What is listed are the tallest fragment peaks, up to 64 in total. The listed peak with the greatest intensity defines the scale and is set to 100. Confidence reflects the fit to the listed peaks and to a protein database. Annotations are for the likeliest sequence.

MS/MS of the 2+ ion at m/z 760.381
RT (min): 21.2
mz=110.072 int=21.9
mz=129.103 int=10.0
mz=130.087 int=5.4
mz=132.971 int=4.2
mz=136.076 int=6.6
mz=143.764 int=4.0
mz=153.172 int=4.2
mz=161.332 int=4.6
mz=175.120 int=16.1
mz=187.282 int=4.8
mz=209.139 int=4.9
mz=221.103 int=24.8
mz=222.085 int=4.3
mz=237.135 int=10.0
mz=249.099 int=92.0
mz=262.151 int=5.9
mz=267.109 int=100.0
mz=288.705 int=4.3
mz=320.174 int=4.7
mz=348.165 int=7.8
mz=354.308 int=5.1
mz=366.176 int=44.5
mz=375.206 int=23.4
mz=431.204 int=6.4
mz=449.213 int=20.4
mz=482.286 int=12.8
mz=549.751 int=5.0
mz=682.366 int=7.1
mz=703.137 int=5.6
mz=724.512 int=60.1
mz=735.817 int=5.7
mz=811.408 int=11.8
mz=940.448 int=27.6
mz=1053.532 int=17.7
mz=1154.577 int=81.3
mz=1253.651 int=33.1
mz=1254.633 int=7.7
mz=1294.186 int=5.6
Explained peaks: y1 = 175.12 | y4 = 482.29 | y6 = 682.37 | y7 = 811.41 | y8 = 940.45 | y9 = 1053.53 | y10 = 1154.58 | y11 = 1253.65 | b2 = 267.11 | b3 = 366.18 | b2-H2O = 249.10 | b3-H2O = 348.17 | b4-H2O = 449.21 | int(HV-CO) = 209.14 | int(HV) = 237.14 | imm(H) = 110.07
Assignment: EHVTIEEAEHVAR
Estimated confidence: 99%
Calculated mass: 1518.7427 Da; Precursor neutral mass: 1518.747 Da; Residues the ladder does not order: E1-H2, A8-E9, H10-A12

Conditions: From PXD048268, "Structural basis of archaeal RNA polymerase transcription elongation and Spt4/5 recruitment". Species: Pyrococcus furiosus. The peptides come from proteins digested with trypsin. Instrument used: Q Exactive HF.